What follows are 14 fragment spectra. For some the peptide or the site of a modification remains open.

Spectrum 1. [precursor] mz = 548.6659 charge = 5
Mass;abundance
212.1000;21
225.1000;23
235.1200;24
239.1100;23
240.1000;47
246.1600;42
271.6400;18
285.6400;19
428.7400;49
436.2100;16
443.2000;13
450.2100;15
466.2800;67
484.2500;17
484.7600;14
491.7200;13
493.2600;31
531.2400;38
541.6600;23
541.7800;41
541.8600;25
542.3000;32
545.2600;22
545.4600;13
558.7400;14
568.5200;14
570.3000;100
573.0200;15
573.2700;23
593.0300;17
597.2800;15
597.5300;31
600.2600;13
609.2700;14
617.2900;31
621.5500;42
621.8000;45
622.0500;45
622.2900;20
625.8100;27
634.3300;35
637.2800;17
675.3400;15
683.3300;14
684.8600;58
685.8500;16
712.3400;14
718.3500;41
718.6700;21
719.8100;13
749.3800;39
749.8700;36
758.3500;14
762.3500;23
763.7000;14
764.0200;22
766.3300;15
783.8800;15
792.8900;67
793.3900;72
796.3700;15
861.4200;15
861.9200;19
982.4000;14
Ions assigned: 225.1000 internal HS, 235.1200 internal PH, 239.1100 b2-H2O, 240.1000 b2-NH3, 285.6400 b5-H2O++, 428.7400 y7++, 466.2800 y4, 484.2500 y8-H2O++, 484.7600 y8-NH3++, 493.2600 y8++, 541.7800 y9++, 545.2600 parent-NH3^5, 545.4600 parent-NH3^5 13C, 570.3000 y10++, 625.8100 y11-NH3++, 634.3300 y11++, 684.8600 y12++, 749.3800 y13++, 762.3500 b7, 763.7000 y20+++, 783.8800 y14-H2O++, 792.8900 y14++, 793.3900 y14++ 13C, 861.4200 y15++, 861.9200 y15++ 13C
Top hit: QQPPHSSQQHSETQGPEFSRPPPR
Estimated confidence: 99%
Not ruled out: n/a
Calculated mass: 2738.2909 Da
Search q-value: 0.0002
Measured neutral mass: 2738.293 Da
Order not fixed by the main ion series: Q1-P4, H5-S7, F18-R20, P21-R24

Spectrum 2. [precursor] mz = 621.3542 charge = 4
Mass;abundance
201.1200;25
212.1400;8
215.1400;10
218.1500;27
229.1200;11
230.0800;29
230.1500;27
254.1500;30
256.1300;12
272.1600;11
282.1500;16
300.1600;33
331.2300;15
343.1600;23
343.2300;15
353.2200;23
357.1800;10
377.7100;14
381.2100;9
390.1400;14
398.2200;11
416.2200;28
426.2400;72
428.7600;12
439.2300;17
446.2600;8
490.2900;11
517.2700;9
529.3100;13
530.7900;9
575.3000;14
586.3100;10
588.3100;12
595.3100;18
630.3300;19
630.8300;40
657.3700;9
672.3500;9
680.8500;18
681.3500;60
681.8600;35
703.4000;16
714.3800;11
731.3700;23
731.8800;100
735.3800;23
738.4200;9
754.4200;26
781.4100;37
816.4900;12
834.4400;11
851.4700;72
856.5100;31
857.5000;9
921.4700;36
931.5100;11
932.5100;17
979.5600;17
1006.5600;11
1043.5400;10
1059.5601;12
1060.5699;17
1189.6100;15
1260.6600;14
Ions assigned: 212.1400 b2-H2O, 230.1500 b2, 343.2300 b3, 377.7100 y7++, 398.2200 y4-H2O, 416.2200 y4, 426.2400 y8++, 490.2900 y9++, 529.3100 y5, 657.3700 y6, 738.4200 y13++, 754.4200 y7, 834.4400 y8-NH3, 851.4700 y8, 979.5600 y9
Top hit: TKIEGLDIHFIHVKPPQLPSGR
Estimated confidence: 90%
Not ruled out: n/a
Calculated mass: 2481.3856 Da
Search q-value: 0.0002
Protein: Epoxide hydrolase 1 (Ephx1, P07687)
Measured neutral mass: 2481.388 Da
Order not fixed by the main ion series: T1-K2, E4-H9, F10-V13, P19-R22

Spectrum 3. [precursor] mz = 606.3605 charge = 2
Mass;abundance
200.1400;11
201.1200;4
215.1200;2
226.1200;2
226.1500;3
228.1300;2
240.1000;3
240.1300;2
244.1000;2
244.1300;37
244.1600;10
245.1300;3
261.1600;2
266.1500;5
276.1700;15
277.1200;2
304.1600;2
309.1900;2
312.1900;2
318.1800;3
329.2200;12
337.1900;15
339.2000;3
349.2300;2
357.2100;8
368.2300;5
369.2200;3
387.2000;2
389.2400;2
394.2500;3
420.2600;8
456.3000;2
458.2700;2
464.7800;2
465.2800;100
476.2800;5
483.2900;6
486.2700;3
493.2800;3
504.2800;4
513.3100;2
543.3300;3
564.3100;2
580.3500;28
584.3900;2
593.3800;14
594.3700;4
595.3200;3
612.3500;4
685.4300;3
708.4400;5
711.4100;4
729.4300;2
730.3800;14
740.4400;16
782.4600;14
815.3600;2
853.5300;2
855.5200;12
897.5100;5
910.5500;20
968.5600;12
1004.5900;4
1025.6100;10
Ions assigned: 226.1200 b3-H2O, 244.1300 b3, 266.1500 internal PPA, 318.1800 internal GLF, 329.2200 a4, 339.2000 b4-H2O, 357.2100 b4, 368.2300 y4-H2O, 369.2200 y4-NH3, 465.2800 internal PPAAK, 476.2800 y9-NH3++, 483.2900 y5, 486.2700 b5-H2O, 504.2800 b5, 513.3100 y10++, 580.3500 y6, 708.4400 y7, 711.4100 b7-H2O, 729.4300 b7, 855.5200 y8, 897.5100 b9, 968.5600 b10, 1025.6100 y10
Top hit: SVGLFKPPAAKP
Estimated confidence: 99%
Not ruled out: n/a
Calculated mass: 1210.7074 Da
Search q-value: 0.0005
Protein: Similar to RIKEN cDNA 2010011I20 (Predicted), isoform CRA_a (Fam210b, F7FD17)
Measured neutral mass: 1210.706 Da
Order not fixed by the main ion series: S1-V2, P8-A9, K11-P12

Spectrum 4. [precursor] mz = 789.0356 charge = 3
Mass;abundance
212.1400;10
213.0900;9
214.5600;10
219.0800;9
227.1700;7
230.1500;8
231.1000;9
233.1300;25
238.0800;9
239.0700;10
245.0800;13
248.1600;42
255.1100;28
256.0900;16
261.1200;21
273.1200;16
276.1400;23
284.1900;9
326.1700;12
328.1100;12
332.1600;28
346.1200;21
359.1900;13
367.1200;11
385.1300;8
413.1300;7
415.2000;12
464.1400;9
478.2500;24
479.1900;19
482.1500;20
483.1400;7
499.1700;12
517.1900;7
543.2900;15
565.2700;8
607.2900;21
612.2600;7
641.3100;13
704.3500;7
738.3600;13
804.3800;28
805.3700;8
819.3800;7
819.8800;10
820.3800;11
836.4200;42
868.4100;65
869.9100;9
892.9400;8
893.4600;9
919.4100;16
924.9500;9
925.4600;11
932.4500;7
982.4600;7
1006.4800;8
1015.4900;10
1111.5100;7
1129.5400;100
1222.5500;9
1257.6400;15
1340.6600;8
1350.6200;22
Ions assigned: 219.0800 internal AM(ox), 230.1500 y2-H2O, 248.1600 y2, 255.1100 b3-H2O, 256.0900 b3-NH3, 273.1200 b3, 326.1700 internal DLP, 332.1600 internal PYA, 359.1900 y3-H2O, 385.1300 b4-NH3, 478.2500 y4, 499.1700 b5-H2O, 517.1900 b5, 565.2700 y9++, 607.2900 internal PYAM(ox)K, 612.2600 b6-H2O, 641.3100 y5, 738.3600 y12++, 804.3800 y6, 819.8800 y13++, 820.3800 y13++ 13C, 836.4200 y14-CH4SO++, 868.4100 y14++, 919.4100 y7, 924.9500 y15++, 925.4600 y15++ 13C, 982.4600 y16++, 1111.5100 y9-H2O, 1129.5400 y9, 1257.6400 y10
Top hit: NGTEDLPYAM(ox)KPIDYYTETK
Estimated confidence: 99%
Not ruled out: n/a
Calculated mass: 2364.0831 Da
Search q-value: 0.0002
Protein: Sterol-4-alpha-carboxylate 3-dehydrogenase, decarboxylating (Nsdhl, Q5PPL3)
Measured neutral mass: 2364.085 Da
Order not fixed by the main ion series: N1-T3, A9-M10, P12-I13, T17-E18, T19-K20

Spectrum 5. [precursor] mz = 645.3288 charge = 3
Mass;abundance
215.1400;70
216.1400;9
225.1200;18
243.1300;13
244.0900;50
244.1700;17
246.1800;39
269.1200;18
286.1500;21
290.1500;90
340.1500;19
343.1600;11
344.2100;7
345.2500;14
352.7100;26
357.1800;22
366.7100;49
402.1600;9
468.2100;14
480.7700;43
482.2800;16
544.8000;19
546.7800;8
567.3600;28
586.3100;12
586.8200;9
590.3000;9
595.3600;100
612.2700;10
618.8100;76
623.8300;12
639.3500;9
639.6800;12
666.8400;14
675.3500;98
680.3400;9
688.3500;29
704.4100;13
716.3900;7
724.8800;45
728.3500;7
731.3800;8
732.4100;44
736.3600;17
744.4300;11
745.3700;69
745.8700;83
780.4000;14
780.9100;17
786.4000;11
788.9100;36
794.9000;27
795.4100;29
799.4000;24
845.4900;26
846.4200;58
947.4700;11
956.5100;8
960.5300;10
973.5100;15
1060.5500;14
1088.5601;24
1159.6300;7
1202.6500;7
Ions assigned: 215.1400 a2, 225.1200 b2-H2O, 243.1300 b2, 290.1500 y2, 340.1500 b3-H2O, 343.1600 y6-NH3++, 468.2100 b4-H2O, 546.7800 y9++, 590.3000 y10++, 618.8100 y11++, 666.8400 y12-NH3++, 675.3500 y12++, 724.8800 y13++, 780.4000 y14-NH3++, 788.9100 y14++, 799.4000 y7, 846.4200 y15++
Top hit: EIDQVIGSHRPPSLDDR
Estimated confidence: 99%
Not ruled out: n/a
Calculated mass: 1932.9654 Da
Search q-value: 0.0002
Measured neutral mass: 1932.965 Da
Order not fixed by the main ion series: E1-I2, H9-R10, P11-D15, D16-R17

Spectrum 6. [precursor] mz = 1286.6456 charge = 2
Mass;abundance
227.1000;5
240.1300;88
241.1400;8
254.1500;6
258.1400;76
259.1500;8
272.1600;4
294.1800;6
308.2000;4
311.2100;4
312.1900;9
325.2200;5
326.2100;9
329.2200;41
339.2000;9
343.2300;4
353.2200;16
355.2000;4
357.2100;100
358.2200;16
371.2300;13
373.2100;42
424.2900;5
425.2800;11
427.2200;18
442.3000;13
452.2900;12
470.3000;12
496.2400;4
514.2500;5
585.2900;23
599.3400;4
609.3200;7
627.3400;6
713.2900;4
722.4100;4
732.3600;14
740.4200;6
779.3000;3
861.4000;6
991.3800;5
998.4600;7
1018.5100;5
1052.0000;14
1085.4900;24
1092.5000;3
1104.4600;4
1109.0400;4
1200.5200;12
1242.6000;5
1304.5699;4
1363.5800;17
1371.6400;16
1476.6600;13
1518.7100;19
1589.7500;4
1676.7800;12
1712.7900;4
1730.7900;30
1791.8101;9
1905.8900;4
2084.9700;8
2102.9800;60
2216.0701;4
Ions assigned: 240.1300 b3-H2O, 258.1400 b3, 294.1800 internal IPT-H2O, 312.1900 internal IPT, 329.2200 a4, 339.2000 b4-H2O, 355.2000 y3-H2O, 357.2100 b4, 373.2100 y3, 427.2200 internal PTLD, 442.3000 a5, 452.2900 b5-H2O, 470.3000 b5, 514.2500 internal PTLDS, 585.2900 y5, 627.3400 internal PTLDSL, 732.3600 y6, 861.4000 y7, 998.4600 y8, 1052.0000 y18++, 1085.4900 y9, 1200.5200 y10, 1363.5800 y11, 1476.6600 y12, 1589.7500 y13, 1676.7800 y14, 1791.8101 y15, 2084.9700 y18-H2O, 2102.9800 y18, 2216.0701 y19
Top hit: GTVVIPTLDSLLYDSHEFPDPEK
Estimated confidence: 99%
Not ruled out: n/a
Calculated mass: 2571.2745 Da
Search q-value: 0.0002
Protein: Cytochrome P450 2E1 (Cyp2e1, P05182)
Measured neutral mass: 2571.277 Da
Order not fixed by the main ion series: G1-V3, P6-L8, P19-D20, P21-K23

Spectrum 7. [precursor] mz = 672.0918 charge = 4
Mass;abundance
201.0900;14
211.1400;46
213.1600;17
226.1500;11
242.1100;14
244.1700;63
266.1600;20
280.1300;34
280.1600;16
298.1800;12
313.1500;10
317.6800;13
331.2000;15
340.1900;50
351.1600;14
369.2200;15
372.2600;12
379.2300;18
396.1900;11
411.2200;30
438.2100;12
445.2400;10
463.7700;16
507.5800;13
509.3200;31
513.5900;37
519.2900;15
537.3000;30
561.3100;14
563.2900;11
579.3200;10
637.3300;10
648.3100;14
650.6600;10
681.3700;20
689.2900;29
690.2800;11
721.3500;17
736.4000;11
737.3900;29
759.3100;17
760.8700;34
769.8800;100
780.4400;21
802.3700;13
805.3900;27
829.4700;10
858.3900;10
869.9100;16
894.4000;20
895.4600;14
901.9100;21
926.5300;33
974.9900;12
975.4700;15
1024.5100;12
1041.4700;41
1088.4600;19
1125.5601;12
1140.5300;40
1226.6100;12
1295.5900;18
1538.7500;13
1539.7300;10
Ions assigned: 201.0900 b2, 244.1700 y2, 266.1600 internal HK, 280.1300 b3-H2O, 298.1800 internal PIS, 313.1500 internal APGS, 340.1900 internal PLE, 351.1600 b4-H2O, 372.2600 y3, 438.2100 internal GDHK, 509.3200 y4, 513.5900 y15+++, 561.3100 b6-H2O, 563.2900 y10++, 579.3200 b6, 681.3700 y6, 721.3500 y14++, 737.3900 b8, 760.8700 y15-H2O++, 769.8800 y15++, 780.4400 y7, 805.3900 y16++, 869.9100 y17++, 895.4600 y8, 974.9900 y19++, 1024.5100 y9, 1125.5601 y10, 1226.6100 y11, 1538.7500 y15
Top hit: EAPAPISAPLEAPGSATTEDVGDHKPK
Estimated confidence: 99%
Not ruled out: n/a
Calculated mass: 2684.3293 Da
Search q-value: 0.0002
Protein: Na(+)/H(+) exchange regulatory cofactor NHE-RF3 (Pdzk1, Q9JJ40)
Measured neutral mass: 2684.338 Da
Order not fixed by the main ion series: E1-A2, P3-I6, S7-A8, P9-L10, G14-A16, G22-D23, P26-K27

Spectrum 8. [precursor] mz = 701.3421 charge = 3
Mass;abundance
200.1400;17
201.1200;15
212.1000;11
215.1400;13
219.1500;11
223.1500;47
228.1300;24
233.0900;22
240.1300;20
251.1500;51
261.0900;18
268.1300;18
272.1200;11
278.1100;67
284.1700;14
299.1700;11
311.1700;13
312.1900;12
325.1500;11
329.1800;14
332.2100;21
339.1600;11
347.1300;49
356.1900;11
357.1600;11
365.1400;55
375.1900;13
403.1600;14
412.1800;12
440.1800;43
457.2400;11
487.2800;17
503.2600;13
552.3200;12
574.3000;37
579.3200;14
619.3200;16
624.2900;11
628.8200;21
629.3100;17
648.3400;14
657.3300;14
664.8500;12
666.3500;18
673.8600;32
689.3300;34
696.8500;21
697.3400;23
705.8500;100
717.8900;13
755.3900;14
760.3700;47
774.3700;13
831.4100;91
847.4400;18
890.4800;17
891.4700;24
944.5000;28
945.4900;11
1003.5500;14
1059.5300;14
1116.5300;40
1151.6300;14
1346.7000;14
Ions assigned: 261.0900 b2-NH3, 278.1100 b2, 284.1700 y2, 347.1300 b3-H2O, 365.1400 b3, 628.8200 y11++, 657.3300 y12++, 696.8500 y13-H2O++, 697.3400 y13-NH3++, 705.8500 y13++, 755.3900 y14++, 774.3700 y6, 1346.7000 y13-CH4SO
Top hit: YNSMPVPGPNGTILM(ox)ETHK
Estimated confidence: 90%
Not ruled out: n/a
Calculated mass: 2100.9972 Da
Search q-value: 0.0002
Protein: High affinity copper uptake protein 1 (Slc31a1, Q9JK41)
Measured neutral mass: 2101.004 Da
Order not fixed by the main ion series: Y1-N2, M4-P5, P9-I13, L14-T17, H18-K19

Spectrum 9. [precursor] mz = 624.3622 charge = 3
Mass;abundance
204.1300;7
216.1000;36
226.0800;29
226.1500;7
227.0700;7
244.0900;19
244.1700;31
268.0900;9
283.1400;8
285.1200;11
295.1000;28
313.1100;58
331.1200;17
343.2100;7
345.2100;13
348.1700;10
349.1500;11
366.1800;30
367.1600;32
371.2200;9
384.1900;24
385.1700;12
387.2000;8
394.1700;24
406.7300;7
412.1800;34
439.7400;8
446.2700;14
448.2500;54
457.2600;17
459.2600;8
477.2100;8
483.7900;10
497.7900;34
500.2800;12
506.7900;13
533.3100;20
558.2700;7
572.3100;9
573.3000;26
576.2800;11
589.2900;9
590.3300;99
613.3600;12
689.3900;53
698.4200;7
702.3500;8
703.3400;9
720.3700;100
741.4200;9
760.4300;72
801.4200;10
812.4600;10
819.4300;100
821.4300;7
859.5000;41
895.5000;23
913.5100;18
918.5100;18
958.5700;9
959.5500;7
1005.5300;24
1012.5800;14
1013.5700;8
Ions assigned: 216.1000 b2, 371.2200 b7++, 384.1900 b4-NH3, 406.7300 b8++, 446.2700 y5, 448.2500 b9-H2O++, 457.2600 b9++, 497.7900 b10-H2O++, 500.2800 b5, 506.7900 b10++, 533.3100 y6, 572.3100 y7-H2O, 573.3000 y7-NH3, 590.3300 y7, 613.3600 b6, 689.3900 y8, 741.4200 b7, 760.4300 y9, 812.4600 b8, 859.5000 y10, 895.5000 b9-H2O, 913.5100 b9, 958.5700 y11, 1012.5800 b10
Top hit: SQGKVLQATVVAVGSGGKGK
Estimated confidence: 99%
Not ruled out: n/a
Calculated mass: 1870.0636 Da
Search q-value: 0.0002
Protein: 10 kDa heat shock protein, mitochondrial (Hspe1, P26772)
Measured neutral mass: 1870.065 Da
Order not fixed by the main ion series: S1-Q2, G3-V5, G16-K20

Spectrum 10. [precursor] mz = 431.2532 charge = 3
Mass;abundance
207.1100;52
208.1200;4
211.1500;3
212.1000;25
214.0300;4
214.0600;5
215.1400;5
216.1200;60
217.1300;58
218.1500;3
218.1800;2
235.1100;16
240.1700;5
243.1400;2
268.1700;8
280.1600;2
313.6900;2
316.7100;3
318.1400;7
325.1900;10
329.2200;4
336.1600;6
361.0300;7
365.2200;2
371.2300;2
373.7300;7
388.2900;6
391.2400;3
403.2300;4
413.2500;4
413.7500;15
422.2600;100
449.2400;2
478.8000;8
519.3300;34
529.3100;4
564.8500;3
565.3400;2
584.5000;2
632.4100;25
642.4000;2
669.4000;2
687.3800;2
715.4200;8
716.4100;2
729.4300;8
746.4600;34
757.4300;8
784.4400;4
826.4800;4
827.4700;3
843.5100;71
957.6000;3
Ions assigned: 325.1900 b3, 729.4300 b7, 757.4300 y7, 826.4800 b8
Top hit: NLPLPPPPPPPR
Estimated confidence: 80%
Not ruled out: other (20%)
Measured neutral mass: 1290.738 Da

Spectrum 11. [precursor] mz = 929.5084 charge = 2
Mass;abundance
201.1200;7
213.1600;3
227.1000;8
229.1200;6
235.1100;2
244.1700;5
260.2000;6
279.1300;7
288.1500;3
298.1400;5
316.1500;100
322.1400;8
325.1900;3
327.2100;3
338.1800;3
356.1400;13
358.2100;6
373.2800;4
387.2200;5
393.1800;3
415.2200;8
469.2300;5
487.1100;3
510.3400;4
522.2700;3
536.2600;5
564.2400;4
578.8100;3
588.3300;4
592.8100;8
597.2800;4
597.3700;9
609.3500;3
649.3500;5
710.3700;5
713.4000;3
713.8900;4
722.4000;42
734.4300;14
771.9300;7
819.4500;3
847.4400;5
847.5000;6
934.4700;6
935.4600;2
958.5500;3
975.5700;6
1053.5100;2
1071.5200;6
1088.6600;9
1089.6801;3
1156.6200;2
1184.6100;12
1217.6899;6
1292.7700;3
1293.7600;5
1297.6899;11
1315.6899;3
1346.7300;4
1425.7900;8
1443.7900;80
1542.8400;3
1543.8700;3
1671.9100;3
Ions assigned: 227.1000 internal PE, 229.1200 internal VE, 260.2000 y2, 288.1500 a3, 298.1400 b3-H2O, 316.1500 b3, 338.1800 internal LHS, 373.2800 y3, 387.2200 a4, 415.2200 b4, 469.2300 internal PEEL, 510.3400 y4, 597.3700 y5, 609.3500 y10++, 710.3700 internal PEELQL, 713.4000 y12-H2O++, 713.8900 y12-NH3++, 722.4000 y12++, 734.4300 y6, 771.9300 y13++, 847.4400 b15-H2O++, 847.5000 y7, 958.5500 y8-NH3, 975.5700 y8, 1088.6600 y9, 1217.6899 y10, 1346.7300 y11, 1425.7900 y12-H2O, 1443.7900 y12, 1542.8400 y13, 1671.9100 y14
Top hit: SVEVPEELQLHSHLLK
Estimated confidence: 99%
Not ruled out: n/a
Calculated mass: 1856.9996 Da
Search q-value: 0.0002
Protein: 2-oxoadipate dehydrogenase complex component E1 (Dhtkd1, Q4KLP0)
Measured neutral mass: 1857.002 Da
Order not fixed by the main ion series: S1-V2, L15-K16

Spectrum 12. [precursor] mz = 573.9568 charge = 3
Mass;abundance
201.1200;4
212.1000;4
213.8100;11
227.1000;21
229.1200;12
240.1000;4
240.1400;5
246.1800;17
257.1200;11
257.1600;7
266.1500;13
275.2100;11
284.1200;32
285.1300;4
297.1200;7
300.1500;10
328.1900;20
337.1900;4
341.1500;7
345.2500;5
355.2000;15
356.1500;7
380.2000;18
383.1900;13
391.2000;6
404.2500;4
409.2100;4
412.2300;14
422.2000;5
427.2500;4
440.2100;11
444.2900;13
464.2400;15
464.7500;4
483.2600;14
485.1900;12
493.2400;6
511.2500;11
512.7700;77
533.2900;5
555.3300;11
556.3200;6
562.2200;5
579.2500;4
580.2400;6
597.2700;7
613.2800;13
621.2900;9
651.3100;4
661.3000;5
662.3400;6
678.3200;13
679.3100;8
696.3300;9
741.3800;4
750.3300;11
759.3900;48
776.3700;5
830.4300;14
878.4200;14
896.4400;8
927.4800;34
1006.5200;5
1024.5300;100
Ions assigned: 240.1000 b3-NH3, 257.1200 b3, 266.1500 internal PPA, 275.2100 y2, 297.1200 b4-NH3, 380.2000 y6++, 383.1900 internal PEGV, 404.2500 y3, 464.2400 y8++, 485.1900 internal PEEE, 512.7700 y9++, 533.2900 y4, 579.2500 b7-H2O, 580.2400 b7-NH3, 597.2700 b7, 613.2800 internal PEEEK, 621.2900 internal PPAPEE, 662.3400 y5, 678.3200 b8-H2O, 679.3100 b8-NH3, 696.3300 b8, 741.3800 y6-H2O, 759.3900 y6, 776.3700 b9-NH3, 830.4300 y7, 927.4800 y8, 1006.5200 y9-H2O, 1024.5300 y9
Top hit: GQAGPEGVPPAPEEEKK
Estimated confidence: 95%
Not ruled out: n/a
Calculated mass: 1718.8475 Da
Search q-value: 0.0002
Protein: Hypoxia up-regulated protein 1 (Hyou1, Q63617)
Measured neutral mass: 1718.849 Da
Order not fixed by the main ion series: G1-A3, G4-G7

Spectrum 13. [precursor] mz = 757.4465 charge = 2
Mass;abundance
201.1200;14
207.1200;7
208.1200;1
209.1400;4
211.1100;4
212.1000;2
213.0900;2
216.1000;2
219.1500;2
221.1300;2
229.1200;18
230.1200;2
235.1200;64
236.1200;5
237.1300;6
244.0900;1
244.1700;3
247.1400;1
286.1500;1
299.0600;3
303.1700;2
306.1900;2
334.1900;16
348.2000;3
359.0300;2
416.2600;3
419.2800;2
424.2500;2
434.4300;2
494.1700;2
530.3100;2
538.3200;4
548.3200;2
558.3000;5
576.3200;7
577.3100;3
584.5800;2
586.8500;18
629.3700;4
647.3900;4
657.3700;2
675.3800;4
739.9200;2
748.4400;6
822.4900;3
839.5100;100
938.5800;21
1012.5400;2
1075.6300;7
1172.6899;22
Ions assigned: 201.1200 a2, 211.1100 b2-H2O, 229.1200 b2, 235.1200 internal PH, 286.1500 y2-NH3, 334.1900 internal PHV, 348.2000 internal LPH, 416.2600 y3, 538.3200 y9++, 548.3200 a5, 558.3000 b5-H2O, 576.3200 b5, 586.8500 y10++, 629.3700 y5, 647.3900 a6, 657.3700 b6-H2O, 675.3800 b6, 748.4400 parent-H2O++, 822.4900 y7-NH3, 839.5100 y7, 938.5800 y8, 1075.6300 y9, 1172.6899 y10
Top hit: EVLPHVPLNVIQR
Estimated confidence: 99%
Not ruled out: n/a
Calculated mass: 1512.8776 Da
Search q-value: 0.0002
Measured neutral mass: 1512.878 Da
Order not fixed by the main ion series: E1-V2, P7-L8, N9-V10, I11-R13

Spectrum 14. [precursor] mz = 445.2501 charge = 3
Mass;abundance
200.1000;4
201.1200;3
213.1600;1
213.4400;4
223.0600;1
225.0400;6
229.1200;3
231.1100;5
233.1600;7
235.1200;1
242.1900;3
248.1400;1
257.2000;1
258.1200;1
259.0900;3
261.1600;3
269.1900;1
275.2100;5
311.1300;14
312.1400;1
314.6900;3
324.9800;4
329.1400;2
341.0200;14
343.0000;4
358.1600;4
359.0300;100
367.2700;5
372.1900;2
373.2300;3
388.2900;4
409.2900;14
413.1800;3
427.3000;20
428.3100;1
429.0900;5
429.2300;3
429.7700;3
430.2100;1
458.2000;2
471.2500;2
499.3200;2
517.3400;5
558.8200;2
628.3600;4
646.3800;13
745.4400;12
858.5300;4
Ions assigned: 257.2000 y2-H2O, 275.2100 y2, 311.1300 b3-H2O, 314.6900 y5-H2O++, 329.1400 b3, 358.1600 internal VEE, 373.2300 y6++, 388.2900 y3, 429.7700 y7++, 458.2000 b4-H2O, 471.2500 internal LVEE, 499.3200 y4-H2O, 517.3400 y4, 558.8200 y9-NH3++, 628.3600 y5-H2O, 646.3800 y5, 745.4400 y6, 858.5300 y7
Top hit: EAQFLVEELKK
Estimated confidence: 99%
Not ruled out: n/a
Calculated mass: 1332.7289 Da
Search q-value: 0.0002
Protein: Cytochrome P450 2E1 (Cyp2e1, P05182)
Measured neutral mass: 1332.728 Da
Order not fixed by the main ion series: E1-Q3

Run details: Taxon: Rattus norvegicus. Proteins were digested with trypsin. Measured on Q Exactive HF-X.